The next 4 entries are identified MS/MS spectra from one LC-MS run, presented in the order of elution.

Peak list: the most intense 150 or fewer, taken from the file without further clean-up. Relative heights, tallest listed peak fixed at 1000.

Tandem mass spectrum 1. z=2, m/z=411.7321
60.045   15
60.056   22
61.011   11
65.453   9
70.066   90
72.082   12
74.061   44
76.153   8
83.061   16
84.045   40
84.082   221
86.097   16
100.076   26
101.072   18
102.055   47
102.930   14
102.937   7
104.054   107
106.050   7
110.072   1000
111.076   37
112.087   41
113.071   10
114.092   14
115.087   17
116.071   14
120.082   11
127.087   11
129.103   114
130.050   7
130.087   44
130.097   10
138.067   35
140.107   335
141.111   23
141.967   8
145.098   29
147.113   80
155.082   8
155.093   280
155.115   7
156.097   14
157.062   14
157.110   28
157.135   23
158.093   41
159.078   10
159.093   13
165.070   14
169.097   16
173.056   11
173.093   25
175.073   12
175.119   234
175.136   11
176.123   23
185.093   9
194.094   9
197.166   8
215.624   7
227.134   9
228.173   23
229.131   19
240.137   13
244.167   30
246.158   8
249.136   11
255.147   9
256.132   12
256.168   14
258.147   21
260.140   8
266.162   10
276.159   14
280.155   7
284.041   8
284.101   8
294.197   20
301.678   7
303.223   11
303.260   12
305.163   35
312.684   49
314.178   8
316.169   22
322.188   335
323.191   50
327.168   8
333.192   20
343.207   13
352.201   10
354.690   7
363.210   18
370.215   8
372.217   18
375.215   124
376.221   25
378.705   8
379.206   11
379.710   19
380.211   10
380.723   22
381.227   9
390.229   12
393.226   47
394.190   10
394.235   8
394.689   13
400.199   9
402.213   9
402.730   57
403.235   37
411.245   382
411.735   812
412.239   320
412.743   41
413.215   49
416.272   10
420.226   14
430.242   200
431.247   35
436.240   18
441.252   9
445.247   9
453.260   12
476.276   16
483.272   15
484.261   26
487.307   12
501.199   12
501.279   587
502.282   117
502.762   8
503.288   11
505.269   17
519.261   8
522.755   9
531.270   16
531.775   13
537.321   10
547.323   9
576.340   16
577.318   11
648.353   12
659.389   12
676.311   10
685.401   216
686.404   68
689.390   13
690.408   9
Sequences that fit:
- HK[+56.0262]APSAR: 90%
Modified residues: propionylation on K2
Molecular formula: C35H59N13O10
Mass error: -1.4 ppm
Fragment matches: 60.045 (immonium S) | 70.066 (immonium P) | 110.072 (immonium H) | 111.076 (immonium H isotope) | 112.087 (immonium R-17) | 157.110 (y1-18) | 158.093 (y1-17) | 159.078 (int. SA) | 169.097 (int. AP) | 175.119 (y1) | 176.123 (y1 isotope) | 185.093 (int. PS) | 215.624 (y4^2) | 228.173 (int. K[+56.0262]A-28) | 229.131 (y2-17) | 246.158 (y2) | 256.132 (int. APS) | 256.168 (int. K[+56.0262]A) | 280.155 (b5-18^2) | 294.197 (a2) | 305.163 (b2-17) | 316.169 (b6-17^2) | 322.188 (b2) | 323.191 (b2 isotope) | 327.168 (int. APSA) | 333.192 (y3) | 343.207 (y6^2) | 375.215 (b3-18) | 376.221 (b3-18 isotope) | 393.226 (b3) | 402.730 (precursor-18^2) | 411.735 (precursor^2) | 412.239 (precursor^2 isotope) | 412.743 (precursor^2 2nd isotope) | 430.242 (y4) | 431.247 (y4 isotope) | 483.272 (y5-18) | 501.279 (y5) | 502.282 (y5 isotope) | 503.288 (y5 2nd isotope) | 577.318 (b5) | 648.353 (b6) | 685.401 (y6) | 686.404 (y6 isotope)

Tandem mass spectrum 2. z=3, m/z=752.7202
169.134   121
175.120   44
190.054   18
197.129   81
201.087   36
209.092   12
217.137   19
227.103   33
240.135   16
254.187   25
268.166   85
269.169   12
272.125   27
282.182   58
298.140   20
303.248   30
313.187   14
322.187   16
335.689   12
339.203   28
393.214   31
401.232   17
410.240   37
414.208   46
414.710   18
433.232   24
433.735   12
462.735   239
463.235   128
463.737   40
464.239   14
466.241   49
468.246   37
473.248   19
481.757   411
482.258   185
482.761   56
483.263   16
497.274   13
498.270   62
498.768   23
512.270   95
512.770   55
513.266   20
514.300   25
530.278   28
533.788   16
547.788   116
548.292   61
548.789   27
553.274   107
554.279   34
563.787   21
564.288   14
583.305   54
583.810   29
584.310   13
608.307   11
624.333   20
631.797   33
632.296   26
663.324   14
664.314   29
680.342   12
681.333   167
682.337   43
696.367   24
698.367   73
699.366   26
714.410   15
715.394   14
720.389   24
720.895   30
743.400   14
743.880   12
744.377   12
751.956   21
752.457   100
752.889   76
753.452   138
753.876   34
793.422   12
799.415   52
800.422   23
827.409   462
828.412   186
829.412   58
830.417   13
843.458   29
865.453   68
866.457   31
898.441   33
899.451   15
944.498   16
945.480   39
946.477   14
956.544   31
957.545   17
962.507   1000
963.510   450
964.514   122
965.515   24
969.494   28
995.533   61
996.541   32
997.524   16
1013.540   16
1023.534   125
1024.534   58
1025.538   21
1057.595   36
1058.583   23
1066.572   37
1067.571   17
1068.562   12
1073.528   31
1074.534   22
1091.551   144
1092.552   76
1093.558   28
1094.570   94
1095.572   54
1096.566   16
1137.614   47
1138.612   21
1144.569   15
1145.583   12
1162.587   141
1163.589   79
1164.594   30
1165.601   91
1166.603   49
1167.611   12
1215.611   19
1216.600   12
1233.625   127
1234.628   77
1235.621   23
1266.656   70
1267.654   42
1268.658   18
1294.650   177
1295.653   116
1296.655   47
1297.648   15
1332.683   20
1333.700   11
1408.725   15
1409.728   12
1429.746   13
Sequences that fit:
- MLREPAEPVAAEPK[+56.0262]QSGSFR: 90%
Modified residues: propionylation on K14
Molecular formula: C98H158N28O31S
Mass error: +0.8 ppm
Fragment matches: 169.134 (int. PV-28) | 175.120 (y1) | 197.129 (int. PV) | 201.087 (int. AE) | 209.092 (int. EP-18) | 217.137 (a2) | 227.103 (int. EP) | 254.187 (int. PK[+56.0262]-28) | 268.166 (int. PVA) | 269.169 (int. PVA isotope) | 272.125 (int. AAE) | 282.182 (int. PK[+56.0262]) | 298.140 (int. EPA) | 313.187 (int. K[+56.0262]Q) | 322.187 (y2) | 339.203 (int. PVAA) | 401.232 (b3) | 410.240 (int. PK[+56.0262]Q) | 414.208 (b7^2) | 414.710 (b7^2 isotope) | 433.232 (y7^2) | 433.735 (y7^2 isotope) | 462.735 (b8^2) | 463.235 (b8^2 isotope) | 463.737 (b8^2 2nd isotope) | 464.239 (b8^2 3rd isotope) | 466.241 (y4) | 468.246 (int. PVAAE) | 473.248 (y8-17^2) | 481.757 (y8^2) | 482.258 (int. AEPK[+56.0262]) | 483.263 (int. AEPK[+56.0262] isotope) | 497.274 (int. PK[+56.0262]QS) | 512.270 (b9^2) | 512.770 (b9^2 isotope) | 530.278 (b4) | 547.788 (b10^2) | 548.292 (b10^2 isotope) | 553.274 (y5) | 554.279 (y5 isotope) | 583.305 (b11^2) | 583.810 (b11^2 isotope) | 584.310 (b11^2 2nd isotope) | 608.307 (y11-18^2) | 663.324 (y6-18) | 681.333 (y6) | 682.337 (y6 isotope) | 698.367 (b6) | 699.366 (b6 isotope) | 799.415 (a7) | 800.422 (a7 isotope) | 827.409 (b7) | 828.412 (b7 isotope) | 829.412 (b7 2nd isotope) | 830.417 (b7 3rd isotope) | 865.453 (y7) | 866.457 (y7 isotope) | 944.498 (y8-18) | 945.480 (y8-17) | 946.477 (y8-17 isotope) | 962.507 (y8) | 963.510 (y8 isotope) | 964.514 (y8 2nd isotope) | 965.515 (y8 3rd isotope) | 995.533 (a9) | 996.541 (a9 isotope) | 1023.534 (b9) | 1024.534 (b9 isotope) | 1025.538 (b9 2nd isotope) | 1066.572 (a10) | 1067.571 (a10 isotope) | 1091.551 (y9) | 1092.552 (y9 isotope) | 1093.558 (y9 2nd isotope) | 1094.570 (b10) | 1095.572 (b10 isotope) | 1096.566 (b10 2nd isotope) | 1137.614 (a11) | 1138.612 (a11 isotope) | 1144.569 (y10-18) | 1162.587 (y10) | 1163.589 (y10 isotope) | 1164.594 (y10 2nd isotope) | 1165.601 (b11) | 1166.603 (b11 isotope) | 1167.611 (b11 2nd isotope) | 1215.611 (y11-18) | 1233.625 (y11) | 1234.628 (y11 isotope) | 1235.621 (y11 2nd isotope) | 1266.656 (a12) | 1267.654 (a12 isotope) | 1268.658 (a12 2nd isotope) | 1294.650 (b12) | 1295.653 (b12 isotope) | 1296.655 (b12 2nd isotope) | 1297.648 (b12 3rd isotope) | 1332.683 (y12) | 1429.746 (y13)

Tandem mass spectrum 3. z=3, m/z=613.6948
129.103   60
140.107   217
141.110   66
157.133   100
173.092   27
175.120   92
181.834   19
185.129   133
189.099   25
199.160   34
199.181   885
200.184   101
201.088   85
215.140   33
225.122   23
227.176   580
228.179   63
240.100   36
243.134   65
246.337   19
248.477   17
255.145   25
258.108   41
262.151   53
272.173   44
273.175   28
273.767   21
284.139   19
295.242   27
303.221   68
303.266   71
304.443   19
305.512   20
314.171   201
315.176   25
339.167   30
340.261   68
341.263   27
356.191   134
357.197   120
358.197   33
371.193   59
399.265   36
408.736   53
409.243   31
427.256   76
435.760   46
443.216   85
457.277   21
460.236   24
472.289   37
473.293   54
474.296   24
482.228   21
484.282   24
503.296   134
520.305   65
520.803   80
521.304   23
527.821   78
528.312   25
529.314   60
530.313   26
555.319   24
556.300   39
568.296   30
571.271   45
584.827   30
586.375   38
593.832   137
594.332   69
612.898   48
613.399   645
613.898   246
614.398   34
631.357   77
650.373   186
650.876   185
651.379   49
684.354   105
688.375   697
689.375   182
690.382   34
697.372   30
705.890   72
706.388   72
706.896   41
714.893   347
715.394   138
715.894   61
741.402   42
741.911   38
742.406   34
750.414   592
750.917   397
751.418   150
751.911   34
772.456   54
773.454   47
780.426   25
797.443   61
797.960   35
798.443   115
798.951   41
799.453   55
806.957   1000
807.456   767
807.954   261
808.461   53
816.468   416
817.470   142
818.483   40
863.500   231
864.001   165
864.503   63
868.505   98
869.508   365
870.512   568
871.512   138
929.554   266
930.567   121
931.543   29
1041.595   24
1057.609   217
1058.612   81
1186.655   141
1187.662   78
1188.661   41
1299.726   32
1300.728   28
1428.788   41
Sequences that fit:
- ILLAELEQLKGQGK[+56.0262]SR: 85%
Modified residues: propionylation on K14
Molecular formula: C81H143N23O25
Mass error: +0.0 ppm
Fragment matches: 157.133 (int. LA-28) | 173.092 (int. AE-28) | 175.120 (y1) | 185.129 (int. LA) | 199.181 (a2) | 200.184 (a2 isotope) | 201.088 (int. AE) | 215.140 (int. EL-28) | 225.122 (int. EL-18) | 227.176 (b2) | 228.179 (b2 isotope) | 240.100 (int. EQ-18) | 243.134 (int. EL) | 258.108 (int. EQ) | 262.151 (y2) | 314.171 (int. LAE) | 315.176 (int. LAE isotope) | 340.261 (b3) | 341.263 (b3 isotope) | 371.193 (int. LEQ) | 408.736 (y7^2) | 427.256 (int. LLAE) | 443.216 (int. AELE) | 503.296 (y4) | 520.305 (y9-18^2) | 520.803 (y9-17^2) | 521.304 (y9-17^2 isotope) | 529.314 (y9^2) | 584.827 (y10-18^2) | 593.832 (y10^2) | 594.332 (y10^2 isotope) | 631.357 (y5) | 650.373 (y11^2) | 650.876 (y11^2 isotope) | 651.379 (y11^2 2nd isotope) | 688.375 (y6) | 689.375 (y6 isotope) | 690.382 (y6 2nd isotope) | 705.890 (y12-18^2) | 706.388 (y12-18^2 isotope) | 706.896 (y12-18^2 2nd isotope) | 714.893 (y12^2) | 715.394 (y12^2 isotope) | 715.894 (y12^2 2nd isotope) | 741.402 (y13-18^2) | 741.911 (y13-18^2 isotope) | 750.414 (y13^2) | 750.917 (y13^2 isotope) | 751.418 (y13^2 2nd isotope) | 797.960 (y14-18^2) | 798.443 (y14-17^2) | 798.951 (y14-17^2 isotope) | 799.453 (y14-17^2 2nd isotope) | 806.957 (y14^2) | 807.456 (y14^2 isotope) | 807.954 (y14^2 2nd isotope) | 808.461 (y14^2 3rd isotope) | 816.468 (y7) | 817.470 (y7 isotope) | 863.500 (y15^2) | 864.001 (y15^2 isotope) | 864.503 (y15^2 2nd isotope) | 929.554 (y8) | 1057.609 (y9) | 1058.612 (y9 isotope) | 1186.655 (y10) | 1187.662 (y10 isotope) | 1188.661 (y10 2nd isotope) | 1299.726 (y11) | 1300.728 (y11 isotope) | 1428.788 (y12)

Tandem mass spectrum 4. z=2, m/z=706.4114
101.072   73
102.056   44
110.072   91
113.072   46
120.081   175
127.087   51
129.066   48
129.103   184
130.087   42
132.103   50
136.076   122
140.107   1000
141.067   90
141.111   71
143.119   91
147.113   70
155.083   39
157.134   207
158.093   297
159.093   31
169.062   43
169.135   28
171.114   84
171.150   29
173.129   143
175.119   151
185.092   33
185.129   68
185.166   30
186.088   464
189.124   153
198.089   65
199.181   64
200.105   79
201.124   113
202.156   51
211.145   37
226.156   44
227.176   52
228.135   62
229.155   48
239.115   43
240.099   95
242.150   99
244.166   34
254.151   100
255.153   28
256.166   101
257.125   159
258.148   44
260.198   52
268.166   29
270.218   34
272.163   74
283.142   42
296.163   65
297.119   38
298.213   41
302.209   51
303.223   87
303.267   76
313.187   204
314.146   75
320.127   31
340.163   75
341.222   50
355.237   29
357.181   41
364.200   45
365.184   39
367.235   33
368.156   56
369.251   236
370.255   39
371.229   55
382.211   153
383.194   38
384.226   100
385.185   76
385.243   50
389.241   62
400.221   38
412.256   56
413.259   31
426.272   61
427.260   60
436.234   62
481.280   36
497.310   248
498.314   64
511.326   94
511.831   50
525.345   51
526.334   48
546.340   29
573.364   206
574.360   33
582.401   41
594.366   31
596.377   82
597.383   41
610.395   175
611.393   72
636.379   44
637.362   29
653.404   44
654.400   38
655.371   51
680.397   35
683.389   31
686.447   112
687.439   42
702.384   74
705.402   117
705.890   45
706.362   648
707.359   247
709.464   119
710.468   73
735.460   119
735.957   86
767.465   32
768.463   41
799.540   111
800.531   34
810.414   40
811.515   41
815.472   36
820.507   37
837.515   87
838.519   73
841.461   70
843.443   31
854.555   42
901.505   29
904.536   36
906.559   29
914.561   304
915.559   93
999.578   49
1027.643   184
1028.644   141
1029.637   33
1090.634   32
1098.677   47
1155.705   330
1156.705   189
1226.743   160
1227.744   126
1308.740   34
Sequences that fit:
- NAAGALDLLK[+56.0262]ELK: 90%
Modified residues: propionylation on K10
Molecular formula: C63H110N16O20
Mass error: +0.0 ppm
Fragment matches: 102.056 (immonium E) | 129.103 (y1-18) | 130.087 (y1-17) | 147.113 (y1) | 158.093 (a2) | 169.062 (b2-17) | 186.088 (b2) | 200.105 (int. AAG) | 239.115 (b3-18) | 240.099 (b3-17) | 242.150 (int. GAL) | 257.125 (b3) | 260.198 (y2) | 297.119 (b4-17) | 313.187 (int. AGAL) | 314.146 (b4) | 357.181 (int. GALD) | 368.156 (b5-17) | 371.229 (y3-18) | 385.185 (b5) | 389.241 (y3) | 427.260 (int. LK[+56.0262]E) | 573.364 (y4) | 686.447 (y5) | 799.540 (y6) | 914.561 (y7) | 915.559 (y7 isotope) | 1027.643 (y8) | 1028.644 (y8 isotope) | 1098.677 (y9) | 1155.705 (y10) | 1156.705 (y10 isotope) | 1226.743 (y11) | 1227.744 (y11 isotope)

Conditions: Organism: Homo sapiens. The sample: strain: U2OS; material: cells (histone gel bands from total extract). The protease used was trypsin. Instrument and fragmentation method: Q Exactive HF, HCD.